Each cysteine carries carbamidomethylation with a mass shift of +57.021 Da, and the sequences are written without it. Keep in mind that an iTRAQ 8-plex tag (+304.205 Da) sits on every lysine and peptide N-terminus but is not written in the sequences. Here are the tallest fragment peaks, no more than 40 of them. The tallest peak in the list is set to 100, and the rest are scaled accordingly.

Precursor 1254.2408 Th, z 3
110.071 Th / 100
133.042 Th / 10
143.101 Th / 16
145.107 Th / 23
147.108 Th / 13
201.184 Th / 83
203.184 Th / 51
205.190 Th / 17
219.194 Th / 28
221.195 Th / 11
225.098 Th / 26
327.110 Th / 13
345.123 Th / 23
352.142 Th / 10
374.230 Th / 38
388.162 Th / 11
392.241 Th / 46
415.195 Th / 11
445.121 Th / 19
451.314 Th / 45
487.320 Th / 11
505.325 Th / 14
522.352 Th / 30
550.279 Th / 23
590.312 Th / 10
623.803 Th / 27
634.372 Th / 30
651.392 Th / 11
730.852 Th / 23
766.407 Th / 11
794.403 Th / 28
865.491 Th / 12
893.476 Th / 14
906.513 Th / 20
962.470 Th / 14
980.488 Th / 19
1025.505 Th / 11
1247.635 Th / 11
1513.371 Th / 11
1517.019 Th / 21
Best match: SLECVSHEVDSHYCPSCLENM[+15.9949]PSAEAK
Assignment confidence: strong
Mods: oxidation on M21
Mass error: -2.5 ppm
Protein match: Dynactin subunit 4 (Dctn4, Q9QUR2)
Residues: 38-64
Precursor neutral mass: 3759.701 Da
Residues the ladder does not order: H7-E8, V9-D10, S11-M21, P22-A24
Fragment matches:
  110.071 imm. H
  133.042 imm. C(cam)
  225.098 internal SH
  327.110 internal CPS-H2O
  345.123 internal CPS
  388.162 internal SHY
  392.241 b(1)
  451.314 y(1)
  487.320 b(2)-H2O
  505.325 b(2)
  522.352 y(2)
  550.279 b(7)-H2O++
  623.803 b(8)++
  634.372 b(3)
  651.392 y(3)
  730.852 b(10)++
  766.407 a(4)
  794.403 b(4)
  893.476 b(5)
  906.513 y(6)
  962.470 b(6)-H2O
  980.488 b(6)

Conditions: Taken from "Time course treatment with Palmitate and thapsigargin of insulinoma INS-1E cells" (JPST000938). Species: Rattus rattus. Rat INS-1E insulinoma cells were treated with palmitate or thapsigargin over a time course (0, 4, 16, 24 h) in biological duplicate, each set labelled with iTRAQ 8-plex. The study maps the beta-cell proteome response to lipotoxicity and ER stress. Conditions of this sample: material: INS-1E insulinoma cells; strain: INS-1E. Protease: trypsin. Mass spectrometer LTQ Orbitrap Velos, fragmentation HCD.